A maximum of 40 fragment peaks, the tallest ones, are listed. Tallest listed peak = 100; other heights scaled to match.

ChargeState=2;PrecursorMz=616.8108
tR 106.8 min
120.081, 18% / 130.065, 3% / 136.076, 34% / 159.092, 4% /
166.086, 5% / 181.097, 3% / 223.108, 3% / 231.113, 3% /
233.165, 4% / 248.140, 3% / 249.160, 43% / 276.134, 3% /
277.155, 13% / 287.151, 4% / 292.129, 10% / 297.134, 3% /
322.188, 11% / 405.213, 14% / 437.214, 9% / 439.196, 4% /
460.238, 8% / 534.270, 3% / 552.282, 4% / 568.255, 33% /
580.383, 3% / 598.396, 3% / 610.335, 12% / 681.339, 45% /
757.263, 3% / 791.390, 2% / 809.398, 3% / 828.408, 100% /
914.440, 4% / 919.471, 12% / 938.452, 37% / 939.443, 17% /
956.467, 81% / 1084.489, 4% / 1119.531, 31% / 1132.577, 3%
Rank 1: IYQFIMDRF
Est. probability: 99%
Modifications: none; Monoisotopic mass: 1231.6060 Da; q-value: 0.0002
Peak identities:
120.081, 18% = F immonium / 130.065, 3% = none / 136.076, 34% = Y immonium / 159.092, 4% = none /
166.086, 5% = y1 / 181.097, 3% = none / 223.108, 3% = none / 231.113, 3% = none /
233.165, 4% = none / 248.140, 3% = internal-QF-CO / 249.160, 43% = a2 / 276.134, 3% = internal-QF /
277.155, 13% = b2 / 287.151, 4% = none / 292.129, 10% = internal-YQ / 297.134, 3% = none /
322.188, 11% = y2 / 405.213, 14% = b3 / 437.214, 9% = y3 / 439.196, 4% = internal-YQF /
460.238, 8% = none / 534.270, 3% = b8²⁺ / 552.282, 4% = b4 / 568.255, 33% = y4 /
580.383, 3% = none / 598.396, 3% = none / 610.335, 12% = none / 681.339, 45% = y5 /
757.263, 3% = none / 791.390, 2% = none / 809.398, 3% = none / 828.408, 100% = y6 /
914.440, 4% = none / 919.471, 12% = none / 938.452, 37% = y7-H2O / 939.443, 17% = y7-NH3 /
956.467, 81% = y7 / 1084.489, 4% = none / 1119.531, 31% = y8 / 1132.577, 3% = none

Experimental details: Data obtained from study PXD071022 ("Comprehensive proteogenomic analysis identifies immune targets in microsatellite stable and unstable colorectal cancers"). The biological source of the sample is Homo sapiens. Conditions of this sample: material: primary tumor tissue (large intestine); clinical group: colorectal adenocarcinoma; extract: HLA class I peptides (W6/32 immunoprecipitation). These peptides were analyzed without prior protease digestion. Note that the instrument was Orbitrap Ascend.